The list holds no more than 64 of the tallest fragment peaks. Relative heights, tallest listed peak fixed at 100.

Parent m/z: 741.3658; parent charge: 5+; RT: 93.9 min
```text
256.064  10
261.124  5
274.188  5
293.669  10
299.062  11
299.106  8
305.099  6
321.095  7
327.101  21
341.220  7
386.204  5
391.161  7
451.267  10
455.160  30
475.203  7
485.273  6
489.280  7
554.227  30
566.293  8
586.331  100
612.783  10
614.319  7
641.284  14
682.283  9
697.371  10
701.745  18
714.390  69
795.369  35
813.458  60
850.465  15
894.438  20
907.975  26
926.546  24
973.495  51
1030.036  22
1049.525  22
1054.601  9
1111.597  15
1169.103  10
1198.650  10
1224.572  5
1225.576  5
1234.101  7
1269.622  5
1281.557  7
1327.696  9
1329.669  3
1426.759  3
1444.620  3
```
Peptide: SLPYDDKLAYAEDYIMDEEHSRLVGLLDLYR
Estimated confidence: 60%
Precursor neutral mass: 3701.793 Da
Fragment matches: y16^2 (973.495), y15^2 (907.975), y17^2 (1030.036), y14^2 (850.465), y3 (451.267), y4 (566.293)

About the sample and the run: The sample was prepared from Mus musculus. The sample was digested using trypsin. Fragmentation was carried out by HCD, with Q Exactive HF-X as the instrument.